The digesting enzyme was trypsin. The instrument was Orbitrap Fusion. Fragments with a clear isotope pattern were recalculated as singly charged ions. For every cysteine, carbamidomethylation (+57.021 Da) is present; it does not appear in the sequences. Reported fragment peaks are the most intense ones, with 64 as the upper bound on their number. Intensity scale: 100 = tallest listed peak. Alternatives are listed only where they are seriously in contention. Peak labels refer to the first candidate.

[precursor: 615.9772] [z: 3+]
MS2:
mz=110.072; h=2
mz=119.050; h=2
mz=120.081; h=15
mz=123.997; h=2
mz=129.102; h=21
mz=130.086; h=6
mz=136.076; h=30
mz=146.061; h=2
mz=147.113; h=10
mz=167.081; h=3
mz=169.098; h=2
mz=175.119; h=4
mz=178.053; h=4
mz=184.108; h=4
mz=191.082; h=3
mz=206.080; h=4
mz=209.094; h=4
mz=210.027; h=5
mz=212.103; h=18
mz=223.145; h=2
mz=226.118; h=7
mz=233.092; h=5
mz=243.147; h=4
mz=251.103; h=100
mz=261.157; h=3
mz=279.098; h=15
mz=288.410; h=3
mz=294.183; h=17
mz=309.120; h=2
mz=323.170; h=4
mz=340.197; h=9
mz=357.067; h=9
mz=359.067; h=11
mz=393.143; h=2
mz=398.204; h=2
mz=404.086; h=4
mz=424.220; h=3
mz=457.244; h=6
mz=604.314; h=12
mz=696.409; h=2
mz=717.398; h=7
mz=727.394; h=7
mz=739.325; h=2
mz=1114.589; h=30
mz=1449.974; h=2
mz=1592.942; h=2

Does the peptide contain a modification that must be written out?
No.

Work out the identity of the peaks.
y1 at 147.113, y2 at 294.183, y3 at 457.244, y4 at 604.314, y5 at 717.398, y9 at 1114.589, y12(2+) at 727.394, b2 at 279.098, b3 at 393.143, y1-H2O at 129.102, y1-NH3 at 130.086, a2 at 251.103, internal NP-CO at 184.108, internal NP at 212.103, internal NK at 243.147, internal LF at 261.157, internal PNK at 340.197, internal PSNV at 398.204, internal LFY at 424.220, imm F at 120.081, imm Y at 136.076

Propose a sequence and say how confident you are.
1) DYNPNKPSNVLFYFK	0.99

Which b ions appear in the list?
b2 and b3.

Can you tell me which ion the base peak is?
m/z 251.103 is a2: the first 2 residues (DY), charge 1+, minus CO.

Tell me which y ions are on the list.
y1, y2, y3, y4, y5, y9 and y12.

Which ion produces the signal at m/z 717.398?
The peak at m/z 717.398 is y5: the last 5 residues (LFYFK), charge 1+.